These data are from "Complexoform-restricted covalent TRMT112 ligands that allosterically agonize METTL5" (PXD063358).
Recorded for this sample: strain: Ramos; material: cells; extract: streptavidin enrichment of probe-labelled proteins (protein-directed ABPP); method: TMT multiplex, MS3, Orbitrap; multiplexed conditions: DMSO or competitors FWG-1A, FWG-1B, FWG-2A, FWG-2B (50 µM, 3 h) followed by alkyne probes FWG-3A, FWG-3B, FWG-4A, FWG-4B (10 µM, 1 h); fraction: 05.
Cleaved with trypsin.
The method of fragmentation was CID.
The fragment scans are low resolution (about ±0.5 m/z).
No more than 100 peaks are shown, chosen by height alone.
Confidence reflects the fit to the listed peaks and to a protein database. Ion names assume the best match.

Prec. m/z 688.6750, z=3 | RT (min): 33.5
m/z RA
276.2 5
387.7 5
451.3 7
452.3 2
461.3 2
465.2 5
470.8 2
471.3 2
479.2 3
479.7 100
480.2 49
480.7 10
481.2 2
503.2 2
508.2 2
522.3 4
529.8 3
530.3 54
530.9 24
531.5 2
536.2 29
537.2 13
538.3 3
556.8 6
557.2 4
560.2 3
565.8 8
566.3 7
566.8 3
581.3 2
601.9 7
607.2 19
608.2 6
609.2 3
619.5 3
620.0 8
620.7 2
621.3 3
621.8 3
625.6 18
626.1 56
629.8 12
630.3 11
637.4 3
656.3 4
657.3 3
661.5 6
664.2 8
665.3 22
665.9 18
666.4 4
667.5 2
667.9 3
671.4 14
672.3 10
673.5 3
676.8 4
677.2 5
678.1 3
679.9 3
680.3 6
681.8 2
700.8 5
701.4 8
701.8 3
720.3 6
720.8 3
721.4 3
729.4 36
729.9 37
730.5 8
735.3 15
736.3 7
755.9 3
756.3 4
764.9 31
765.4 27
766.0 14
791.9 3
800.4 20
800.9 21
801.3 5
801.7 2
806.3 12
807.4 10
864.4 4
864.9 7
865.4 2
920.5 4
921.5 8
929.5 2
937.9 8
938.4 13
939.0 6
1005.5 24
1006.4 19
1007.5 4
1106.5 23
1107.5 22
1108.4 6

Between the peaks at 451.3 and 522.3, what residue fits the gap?
That is a gap of 71.0, so it matches alanine (A) (residue mass 71.0).

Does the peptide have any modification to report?
Yes, modified as follows: acetylation on the N-terminus, oxidation on M1 and a TMTpro tag on K17.

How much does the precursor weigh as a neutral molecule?
Neutral mass = 3 × (m/z − 1.00728) = 2063.003 Da.

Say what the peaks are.
y1 at 451.3, y2 at 522.3, y3 at 637.4, y6++ at 479.7, y7++ at 530.3, y8++ at 565.8, y9++ at 629.8, y10++ at 665.3, y11++ at 700.8, y12++ at 729.4, y13++ at 764.9, y14++ at 800.9, y15++ at 864.4, y16++ at 938.4, y16+++ at 626.1, b3 at 465.2, b4 at 536.2, b5 at 607.2, b6 at 664.2, b7 at 735.3, b8 at 806.3, b10 at 1005.5, b11 at 1106.5, y1 isotope at 452.3, b4 isotope at 537.2, b5 isotope at 608.2, b7 isotope at 736.3, b10 isotope at 1006.4

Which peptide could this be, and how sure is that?
[Acetyl]-M[Oxidation]FQAAGAAQATPSHDAK[TMTpro]
ID confidence: confident
Next best: none

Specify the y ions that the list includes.
y1, y2, y3, y6, y7, y8, y9, y10, y11, y12, y13, y14, y15 and y16.

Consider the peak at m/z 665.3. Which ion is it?
m/z 665.3 is assigned as y10++, that is, the last 10 residues (AQATPSHDAK), charge 2+.

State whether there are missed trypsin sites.
No site was missed.